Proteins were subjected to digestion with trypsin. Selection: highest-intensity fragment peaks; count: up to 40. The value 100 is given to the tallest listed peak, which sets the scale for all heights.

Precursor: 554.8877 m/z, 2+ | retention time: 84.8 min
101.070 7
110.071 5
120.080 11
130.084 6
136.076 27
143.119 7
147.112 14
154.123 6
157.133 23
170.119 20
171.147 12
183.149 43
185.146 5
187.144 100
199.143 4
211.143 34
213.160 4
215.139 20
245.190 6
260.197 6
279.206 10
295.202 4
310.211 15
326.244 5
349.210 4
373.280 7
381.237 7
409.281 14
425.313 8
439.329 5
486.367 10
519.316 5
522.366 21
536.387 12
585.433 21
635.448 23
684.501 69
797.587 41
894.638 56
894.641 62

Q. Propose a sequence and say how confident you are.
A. TLPLVVLLLK [0.99]

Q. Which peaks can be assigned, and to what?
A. {"147.112": "y1", "183.149": "internal LP-CO", "187.144": "a2", "199.143": "internal VV", "211.143": "internal LP", "213.160": "internal LV", "215.139": "b2", "260.197": "y2", "310.211": "internal PLV", "326.244": "internal VLL", "373.280": "y3", "409.281": "internal PLVV", "425.313": "internal LVVL", "439.329": "internal VLLL", "486.367": "y4", "522.366": "internal PLVVL", "585.433": "y5", "635.448": "internal PLVVLL", "684.501": "y6", "797.587": "y7", "894.638": "y8"}

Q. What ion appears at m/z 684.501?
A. That peak, m/z 684.501, is y6: the last 6 residues (VVLLLK), charge 1+.

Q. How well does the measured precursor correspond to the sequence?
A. The mass error is -2.0 ppm, as the calculated m/z is 554.8888.

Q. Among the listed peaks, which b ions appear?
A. b2.